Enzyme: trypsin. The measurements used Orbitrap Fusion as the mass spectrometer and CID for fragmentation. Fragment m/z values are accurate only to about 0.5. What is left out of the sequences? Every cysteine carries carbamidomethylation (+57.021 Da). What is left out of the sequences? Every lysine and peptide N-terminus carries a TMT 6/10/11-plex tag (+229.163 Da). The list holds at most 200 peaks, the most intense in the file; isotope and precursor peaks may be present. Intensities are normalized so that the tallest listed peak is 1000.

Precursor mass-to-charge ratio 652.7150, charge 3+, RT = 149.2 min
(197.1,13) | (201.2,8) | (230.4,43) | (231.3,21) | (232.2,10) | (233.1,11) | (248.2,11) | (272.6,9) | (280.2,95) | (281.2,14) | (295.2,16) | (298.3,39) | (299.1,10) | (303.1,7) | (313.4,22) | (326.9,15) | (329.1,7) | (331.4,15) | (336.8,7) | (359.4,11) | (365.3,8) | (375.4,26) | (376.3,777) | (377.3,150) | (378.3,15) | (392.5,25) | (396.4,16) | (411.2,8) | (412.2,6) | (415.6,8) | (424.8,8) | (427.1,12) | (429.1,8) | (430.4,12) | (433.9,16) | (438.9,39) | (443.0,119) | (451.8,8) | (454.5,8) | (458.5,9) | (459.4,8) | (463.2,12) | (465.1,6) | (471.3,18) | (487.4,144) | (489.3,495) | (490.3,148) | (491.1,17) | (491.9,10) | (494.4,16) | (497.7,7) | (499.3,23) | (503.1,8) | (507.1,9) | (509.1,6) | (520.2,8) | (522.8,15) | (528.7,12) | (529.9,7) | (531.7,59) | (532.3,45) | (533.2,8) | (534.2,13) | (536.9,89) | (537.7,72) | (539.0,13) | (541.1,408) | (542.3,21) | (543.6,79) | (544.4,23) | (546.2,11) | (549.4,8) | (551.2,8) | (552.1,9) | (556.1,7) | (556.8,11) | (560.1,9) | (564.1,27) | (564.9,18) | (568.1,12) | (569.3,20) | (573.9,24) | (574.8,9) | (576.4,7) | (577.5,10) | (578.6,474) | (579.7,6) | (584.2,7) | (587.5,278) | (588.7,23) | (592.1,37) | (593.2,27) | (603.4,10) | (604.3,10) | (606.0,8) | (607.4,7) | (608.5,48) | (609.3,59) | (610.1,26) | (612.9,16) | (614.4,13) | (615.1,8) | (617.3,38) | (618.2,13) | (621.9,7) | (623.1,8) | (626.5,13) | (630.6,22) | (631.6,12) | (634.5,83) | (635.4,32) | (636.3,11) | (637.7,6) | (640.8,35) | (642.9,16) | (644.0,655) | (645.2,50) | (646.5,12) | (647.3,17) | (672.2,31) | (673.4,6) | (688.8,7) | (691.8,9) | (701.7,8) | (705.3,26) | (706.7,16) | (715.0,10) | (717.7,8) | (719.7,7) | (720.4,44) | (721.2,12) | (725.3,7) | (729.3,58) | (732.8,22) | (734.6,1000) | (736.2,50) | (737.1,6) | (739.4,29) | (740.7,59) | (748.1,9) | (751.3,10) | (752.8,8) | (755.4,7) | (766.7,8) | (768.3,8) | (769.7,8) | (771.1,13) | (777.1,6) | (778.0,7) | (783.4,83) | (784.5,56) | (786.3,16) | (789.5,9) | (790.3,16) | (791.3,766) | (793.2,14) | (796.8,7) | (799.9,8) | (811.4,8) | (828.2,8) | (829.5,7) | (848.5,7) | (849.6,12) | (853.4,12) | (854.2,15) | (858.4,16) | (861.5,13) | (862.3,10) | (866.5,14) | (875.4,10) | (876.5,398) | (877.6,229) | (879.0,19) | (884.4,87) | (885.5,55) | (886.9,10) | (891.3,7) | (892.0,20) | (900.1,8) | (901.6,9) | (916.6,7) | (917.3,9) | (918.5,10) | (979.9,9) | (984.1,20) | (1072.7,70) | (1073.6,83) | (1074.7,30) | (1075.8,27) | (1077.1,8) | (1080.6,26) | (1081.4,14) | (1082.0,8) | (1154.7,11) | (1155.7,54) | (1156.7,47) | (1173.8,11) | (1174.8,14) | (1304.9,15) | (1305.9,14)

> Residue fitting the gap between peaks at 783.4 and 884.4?
The gap comes to 101.0. The residue that fits is threonine (T), residue mass 101.0.

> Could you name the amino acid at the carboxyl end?
Lysine (K).

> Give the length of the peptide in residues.
13 amino acid residues.

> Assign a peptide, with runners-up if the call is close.
  VTIEGFPVTMYLK | 0.99

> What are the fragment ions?
y(1) 376.3
y(1) isotope 377.3
b(6)++ 438.9
y(5)++ 443.0
b(7)++ 487.4
y(2) 489.3
y(2) isotope 490.3
b(8)++ 536.9
y(7)++ 541.1
b(9)-H2O++ 578.6
b(9)++ 587.5
y(3)-H2O or y(9)-NH3++ 634.5
b(10)-H2O++ 644.0
b(5) 729.3
b(11)++ 734.6
y(4) 783.4
b(12)++ 791.3
b(6) 876.5
b(6) isotope 877.6
y(5) 884.4
y(5) isotope 885.5
b(8) 1072.7
y(7) 1080.6
y(7) isotope 1081.4
b(9)-H2O 1155.7
b(9)-H2O isotope 1156.7

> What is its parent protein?
WS beta-transducin repeats protein (PAPYR_721, A0ABQ8UZB0), residues 247 to 259.

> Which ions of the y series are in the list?
y1, y2, y4, y5 and y7.

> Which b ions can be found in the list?
b5, b6, b7, b8, b9, b11 and b12.

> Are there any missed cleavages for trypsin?
None present.